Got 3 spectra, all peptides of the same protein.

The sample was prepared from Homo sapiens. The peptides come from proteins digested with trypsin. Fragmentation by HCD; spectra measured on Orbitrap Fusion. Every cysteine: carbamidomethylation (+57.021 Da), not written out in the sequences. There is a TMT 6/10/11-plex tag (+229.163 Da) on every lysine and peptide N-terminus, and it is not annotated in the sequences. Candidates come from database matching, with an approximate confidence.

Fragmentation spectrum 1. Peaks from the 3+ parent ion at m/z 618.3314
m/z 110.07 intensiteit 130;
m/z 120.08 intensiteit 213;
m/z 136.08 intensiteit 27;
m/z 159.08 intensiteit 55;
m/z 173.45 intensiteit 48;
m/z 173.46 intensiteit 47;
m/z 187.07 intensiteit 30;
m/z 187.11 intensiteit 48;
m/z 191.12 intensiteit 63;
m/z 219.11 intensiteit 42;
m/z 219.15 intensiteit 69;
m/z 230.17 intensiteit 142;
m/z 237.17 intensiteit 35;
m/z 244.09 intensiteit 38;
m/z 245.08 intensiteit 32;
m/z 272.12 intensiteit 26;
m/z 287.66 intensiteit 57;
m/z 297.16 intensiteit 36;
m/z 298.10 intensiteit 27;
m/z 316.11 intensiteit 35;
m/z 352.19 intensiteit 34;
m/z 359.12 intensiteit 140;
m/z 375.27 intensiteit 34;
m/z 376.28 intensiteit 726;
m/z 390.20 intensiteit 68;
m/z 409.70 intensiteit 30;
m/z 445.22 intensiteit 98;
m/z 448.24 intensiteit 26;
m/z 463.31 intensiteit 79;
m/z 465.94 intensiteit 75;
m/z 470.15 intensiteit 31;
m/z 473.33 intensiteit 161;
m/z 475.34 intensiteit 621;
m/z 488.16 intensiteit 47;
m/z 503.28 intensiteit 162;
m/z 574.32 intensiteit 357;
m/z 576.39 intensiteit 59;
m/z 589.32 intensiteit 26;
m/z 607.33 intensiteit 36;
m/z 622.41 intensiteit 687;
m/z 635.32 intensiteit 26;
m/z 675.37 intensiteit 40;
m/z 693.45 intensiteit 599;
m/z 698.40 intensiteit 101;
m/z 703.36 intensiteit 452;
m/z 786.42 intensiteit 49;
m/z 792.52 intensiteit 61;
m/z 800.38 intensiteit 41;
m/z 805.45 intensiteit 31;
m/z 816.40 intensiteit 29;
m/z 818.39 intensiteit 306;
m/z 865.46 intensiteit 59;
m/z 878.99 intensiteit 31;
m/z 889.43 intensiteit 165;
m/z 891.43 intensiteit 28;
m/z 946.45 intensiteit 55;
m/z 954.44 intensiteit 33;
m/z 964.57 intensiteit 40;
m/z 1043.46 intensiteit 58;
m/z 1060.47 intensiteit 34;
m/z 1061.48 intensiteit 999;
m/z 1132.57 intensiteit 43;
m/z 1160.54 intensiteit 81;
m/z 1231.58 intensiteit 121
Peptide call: CLAEN(deam)AGDVAFVK - near certain
Interpreted peaks: 376.28 is y_1, 475.34 is y_2, 622.41 is y_3, 693.45 is y_4, 792.52 is y_5, 964.57 is y_7, 390.20 is b_1, 503.28 is b_2, 574.32 is b_3, 703.36 is b_4, 818.39 is b_5, 889.43 is b_6, 946.45 is b_7, 1061.48 is b_8, 1160.54 is b_9, 1231.58 is b_10, 800.38 is b_5-18, 1043.46 is b_8-18, 675.37 is a_4, 159.08 is int(N(deam)A-28), 187.07 is int(N(deam)A), 191.12 is int(AF-28), 219.11 is int(AF), 244.09 is int(N(deam)AG), 245.08 is int(EN(deam)), 272.12 is int(GDV), 298.10 is int(AEN(deam)-18), 316.11 is int(AEN(deam)), 359.12 is int(N(deam)AGD), 120.08 is imm F, 230.17 is tag ion

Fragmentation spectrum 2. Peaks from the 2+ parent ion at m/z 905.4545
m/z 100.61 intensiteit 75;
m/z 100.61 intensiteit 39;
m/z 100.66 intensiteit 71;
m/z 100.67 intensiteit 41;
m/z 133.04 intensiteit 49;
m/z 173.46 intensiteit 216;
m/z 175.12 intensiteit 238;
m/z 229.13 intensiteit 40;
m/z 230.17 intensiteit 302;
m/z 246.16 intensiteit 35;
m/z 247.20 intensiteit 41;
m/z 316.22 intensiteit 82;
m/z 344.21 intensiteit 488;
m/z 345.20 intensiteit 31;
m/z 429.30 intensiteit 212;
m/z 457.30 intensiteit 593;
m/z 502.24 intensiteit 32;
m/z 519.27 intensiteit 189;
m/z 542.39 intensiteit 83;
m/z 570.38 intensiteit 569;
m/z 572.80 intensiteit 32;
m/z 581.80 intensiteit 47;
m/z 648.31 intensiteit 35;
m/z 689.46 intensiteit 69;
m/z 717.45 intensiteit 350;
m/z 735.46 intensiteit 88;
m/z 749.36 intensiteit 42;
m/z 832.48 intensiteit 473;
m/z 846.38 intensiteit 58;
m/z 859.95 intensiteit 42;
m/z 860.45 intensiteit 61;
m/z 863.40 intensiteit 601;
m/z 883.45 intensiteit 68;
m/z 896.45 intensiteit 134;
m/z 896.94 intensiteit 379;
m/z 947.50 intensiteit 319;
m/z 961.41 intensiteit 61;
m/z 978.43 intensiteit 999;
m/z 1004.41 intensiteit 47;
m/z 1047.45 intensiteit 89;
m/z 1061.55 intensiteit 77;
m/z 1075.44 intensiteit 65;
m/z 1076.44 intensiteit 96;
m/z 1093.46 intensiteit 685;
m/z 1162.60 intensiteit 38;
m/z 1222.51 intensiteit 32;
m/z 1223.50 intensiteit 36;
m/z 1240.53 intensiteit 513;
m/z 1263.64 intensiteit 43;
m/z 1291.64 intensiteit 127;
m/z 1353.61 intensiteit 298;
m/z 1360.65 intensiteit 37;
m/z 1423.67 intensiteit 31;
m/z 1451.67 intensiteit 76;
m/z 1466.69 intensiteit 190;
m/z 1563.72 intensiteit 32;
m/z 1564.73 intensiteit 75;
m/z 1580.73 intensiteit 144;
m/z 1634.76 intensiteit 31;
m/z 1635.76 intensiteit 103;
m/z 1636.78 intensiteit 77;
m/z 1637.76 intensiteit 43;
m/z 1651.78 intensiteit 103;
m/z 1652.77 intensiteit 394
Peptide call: NLLFN(deam)DNTECLAR - near certain
Interpreted peaks: 175.12 is y_1, 246.16 is y_2, 519.27 is y_4, 648.31 is y_5, 749.36 is y_6, 863.40 is y_7, 978.43 is y_8, 1093.46 is y_9, 1240.53 is y_10, 1353.61 is y_11, 1466.69 is y_12, 344.21 is b_1, 457.30 is b_2, 570.38 is b_3, 717.45 is b_4, 832.48 is b_5, 947.50 is b_6, 1061.55 is b_7, 1162.60 is b_8, 1291.64 is b_9, 1451.67 is b_10, 229.13 is y_2-17, 502.24 is y_4-17, 846.38 is y_7-17, 961.41 is y_8-17, 1075.44 is y_9-18, 1076.44 is y_9-17, 1222.51 is y_10-18, 1223.50 is y_10-17, 316.22 is a_1, 429.30 is a_2, 542.39 is a_3, 689.46 is a_4, 1263.64 is a_9, 1423.67 is a_10, 896.45 is p-18^2, 896.94 is p-17^2, 133.04 is imm C(cam), 230.17 is tag ion

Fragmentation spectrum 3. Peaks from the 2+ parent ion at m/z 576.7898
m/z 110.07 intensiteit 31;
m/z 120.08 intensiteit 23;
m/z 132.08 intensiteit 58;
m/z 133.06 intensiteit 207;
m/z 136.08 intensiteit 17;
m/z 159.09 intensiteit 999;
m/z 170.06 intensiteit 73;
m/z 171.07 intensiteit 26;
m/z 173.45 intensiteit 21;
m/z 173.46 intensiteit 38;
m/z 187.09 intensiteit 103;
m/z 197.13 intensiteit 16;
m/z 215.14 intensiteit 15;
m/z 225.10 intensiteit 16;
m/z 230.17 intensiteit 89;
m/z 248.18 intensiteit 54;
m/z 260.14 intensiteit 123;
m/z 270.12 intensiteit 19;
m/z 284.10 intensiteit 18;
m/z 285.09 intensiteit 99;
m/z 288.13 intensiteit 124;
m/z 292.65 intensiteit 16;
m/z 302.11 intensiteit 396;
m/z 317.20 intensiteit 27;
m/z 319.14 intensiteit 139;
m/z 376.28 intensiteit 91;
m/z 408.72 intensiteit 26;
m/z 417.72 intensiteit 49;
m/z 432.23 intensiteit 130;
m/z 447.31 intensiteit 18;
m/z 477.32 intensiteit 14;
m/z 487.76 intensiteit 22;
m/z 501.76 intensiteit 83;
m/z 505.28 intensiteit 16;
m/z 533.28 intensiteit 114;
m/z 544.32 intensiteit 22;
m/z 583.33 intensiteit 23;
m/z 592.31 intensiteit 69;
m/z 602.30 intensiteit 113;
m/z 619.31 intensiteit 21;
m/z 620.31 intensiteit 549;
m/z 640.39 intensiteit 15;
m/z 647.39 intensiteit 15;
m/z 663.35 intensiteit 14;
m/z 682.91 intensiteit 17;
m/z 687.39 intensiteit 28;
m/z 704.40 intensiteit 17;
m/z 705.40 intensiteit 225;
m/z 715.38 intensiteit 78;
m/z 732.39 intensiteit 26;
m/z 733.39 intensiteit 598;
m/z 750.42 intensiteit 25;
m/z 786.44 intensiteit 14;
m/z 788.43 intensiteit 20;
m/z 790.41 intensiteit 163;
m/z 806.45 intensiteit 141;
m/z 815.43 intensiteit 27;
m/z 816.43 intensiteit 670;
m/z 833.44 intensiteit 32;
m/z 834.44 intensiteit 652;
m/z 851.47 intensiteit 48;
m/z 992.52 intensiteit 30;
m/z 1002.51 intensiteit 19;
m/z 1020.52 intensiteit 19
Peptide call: SDTSLTWN - near certain
Interpreted peaks: 133.06 is y_1, 319.14 is y_2, 317.20 is b_1, 432.23 is b_2, 533.28 is b_3, 620.31 is b_4, 733.39 is b_5, 834.44 is b_6, 1020.52 is b_7, 302.11 is y_2-17, 602.30 is b_4-18, 715.38 is b_5-18, 816.43 is b_6-18, 1002.51 is b_7-18, 505.28 is a_3, 592.31 is a_4, 705.40 is a_5, 806.45 is a_6, 992.52 is a_7, 197.13 is int(LT-18), 215.14 is int(LT), 260.14 is int(TW-28), 270.12 is int(TW-18), 288.13 is int(TW), 159.09 is imm W, 230.17 is tag ion

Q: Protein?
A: Lactotransferrin (LTF, P02788).

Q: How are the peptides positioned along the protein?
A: SDTSLTWN (463-470), CLAENAGDVAFVK (553-565), NLLFNDNTECLAR (659-671).

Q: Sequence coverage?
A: Together they cover 34 out of 710 residues (5%).